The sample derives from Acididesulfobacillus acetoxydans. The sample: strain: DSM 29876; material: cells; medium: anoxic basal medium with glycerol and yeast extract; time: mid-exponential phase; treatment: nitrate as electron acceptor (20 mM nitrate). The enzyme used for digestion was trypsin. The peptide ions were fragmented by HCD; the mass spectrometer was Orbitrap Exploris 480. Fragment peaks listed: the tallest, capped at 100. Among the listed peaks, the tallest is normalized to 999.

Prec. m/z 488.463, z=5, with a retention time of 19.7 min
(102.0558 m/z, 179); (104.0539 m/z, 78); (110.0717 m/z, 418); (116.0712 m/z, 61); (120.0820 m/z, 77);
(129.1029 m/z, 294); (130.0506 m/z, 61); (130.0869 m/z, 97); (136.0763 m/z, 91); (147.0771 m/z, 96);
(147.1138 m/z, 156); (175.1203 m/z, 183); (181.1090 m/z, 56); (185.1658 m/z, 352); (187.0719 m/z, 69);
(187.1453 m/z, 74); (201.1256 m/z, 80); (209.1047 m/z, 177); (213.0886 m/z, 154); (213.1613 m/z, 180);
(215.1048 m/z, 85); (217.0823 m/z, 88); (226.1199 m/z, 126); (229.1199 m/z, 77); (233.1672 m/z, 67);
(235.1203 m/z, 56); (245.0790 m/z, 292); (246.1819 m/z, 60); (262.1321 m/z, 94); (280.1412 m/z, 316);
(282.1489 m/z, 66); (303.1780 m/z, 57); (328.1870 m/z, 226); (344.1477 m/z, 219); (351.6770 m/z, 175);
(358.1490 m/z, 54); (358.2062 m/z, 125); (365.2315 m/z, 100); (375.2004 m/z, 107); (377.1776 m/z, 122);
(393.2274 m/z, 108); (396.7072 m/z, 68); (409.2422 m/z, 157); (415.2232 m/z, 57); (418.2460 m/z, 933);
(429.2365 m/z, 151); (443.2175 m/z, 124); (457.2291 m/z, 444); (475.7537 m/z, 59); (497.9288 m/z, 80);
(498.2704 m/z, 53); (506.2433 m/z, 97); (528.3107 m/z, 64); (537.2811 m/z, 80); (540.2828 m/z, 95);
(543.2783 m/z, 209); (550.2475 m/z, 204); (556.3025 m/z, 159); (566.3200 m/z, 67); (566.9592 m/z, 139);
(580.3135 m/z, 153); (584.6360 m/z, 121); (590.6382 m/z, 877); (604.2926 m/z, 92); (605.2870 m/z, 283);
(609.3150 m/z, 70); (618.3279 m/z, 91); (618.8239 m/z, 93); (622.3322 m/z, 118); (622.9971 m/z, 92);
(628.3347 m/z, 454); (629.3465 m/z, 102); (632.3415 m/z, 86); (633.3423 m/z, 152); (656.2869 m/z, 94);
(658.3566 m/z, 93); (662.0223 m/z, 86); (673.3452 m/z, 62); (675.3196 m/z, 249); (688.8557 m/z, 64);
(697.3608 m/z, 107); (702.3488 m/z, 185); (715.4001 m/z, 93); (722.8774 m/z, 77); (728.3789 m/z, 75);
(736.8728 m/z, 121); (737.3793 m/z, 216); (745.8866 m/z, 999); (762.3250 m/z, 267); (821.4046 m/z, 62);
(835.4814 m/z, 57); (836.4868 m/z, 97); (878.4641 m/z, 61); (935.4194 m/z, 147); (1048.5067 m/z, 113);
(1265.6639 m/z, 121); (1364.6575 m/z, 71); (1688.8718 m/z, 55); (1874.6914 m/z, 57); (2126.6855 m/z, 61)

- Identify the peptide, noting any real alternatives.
  1. IVDEVLAAHPQSVEDFRAGKEK, almost certain

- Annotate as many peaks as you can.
  immonium E = 102.0558, immonium H = 110.0717, immonium F = 120.0820, y1-H2O+ = 129.1029, y1-NH3+ = 130.0869, y1+ = 147.1138, internal-AH-CO = 181.1090, a2+ = 185.1658, internal-EV-CO = 201.1256, internal-AH = 209.1047, b2+ = 213.1613, internal-VD = 215.1048, internal-DE-CO = 217.0823, internal-PQ = 226.1199, internal-EV = 229.1199, internal-HP = 235.1203, internal-DE = 245.0790, internal-AAH = 280.1412, b3+ = 328.1870, internal-VDE = 344.1477, internal-LAAH = 393.2274, y7-H2O++ = 409.2422, y7++ = 418.2460, a4+ = 429.2365, internal-VDEV = 443.2175, b4+ = 457.2291, y8++ = 475.7537, y9++ = 540.2828, y14+++ = 543.2783, b5+ = 556.3025, y15+++ = 566.9592, y16+++ = 590.6382, y17+++ = 628.3347, internal-PQSVED = 656.2869, y12-NH3++ = 688.8557, y12++ = 697.3608, y13-H2O++ = 736.8728, y13-NH3++ = 737.3793, y13++ = 745.8866, y7+ = 835.4814, y11+ = 1265.6639

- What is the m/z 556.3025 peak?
  Peak at m/z 556.3025, assigned b5+: the first 5 residues (IVDEV), charge 1+.